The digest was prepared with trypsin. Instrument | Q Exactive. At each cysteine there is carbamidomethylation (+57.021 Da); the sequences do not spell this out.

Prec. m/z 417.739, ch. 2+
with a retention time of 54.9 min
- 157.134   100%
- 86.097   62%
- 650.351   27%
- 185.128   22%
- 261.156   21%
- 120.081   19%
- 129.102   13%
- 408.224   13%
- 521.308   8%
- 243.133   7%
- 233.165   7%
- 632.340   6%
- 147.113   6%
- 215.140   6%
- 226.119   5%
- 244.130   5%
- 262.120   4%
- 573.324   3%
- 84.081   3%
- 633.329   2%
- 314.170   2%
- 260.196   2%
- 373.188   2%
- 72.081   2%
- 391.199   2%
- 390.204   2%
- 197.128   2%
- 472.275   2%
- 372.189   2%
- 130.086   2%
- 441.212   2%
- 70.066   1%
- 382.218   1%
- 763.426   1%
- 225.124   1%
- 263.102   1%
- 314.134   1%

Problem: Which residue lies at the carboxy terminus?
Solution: The residue is lysine (K).

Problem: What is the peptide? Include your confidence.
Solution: AIELFNK
Confidence: near certain, 99%
Competing matches: nothing close

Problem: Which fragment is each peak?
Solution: 84.081 is imm(K-NH3) | 86.097 is imm(L/I) | 120.081 is imm(F) | 129.102 is y1-H2O | 130.086 is y1-NH3 | 147.113 is y1 | 157.134 is a2 | 185.128 is b2 | 215.140 is IE-CO internal | 225.124 is IE-H2O internal | 243.133 is IE internal | 244.130 is y2-NH3 | 261.156 is y2 | 262.120 is FN internal | 314.170 is b3 | 372.189 is ELF-H2O internal | 382.218 is y6++ | 390.204 is ELF internal | 391.199 is y3-NH3 | 408.224 is y3 | 521.308 is y4 | 632.340 is y5-H2O | 633.329 is y5-NH3 | 650.351 is y5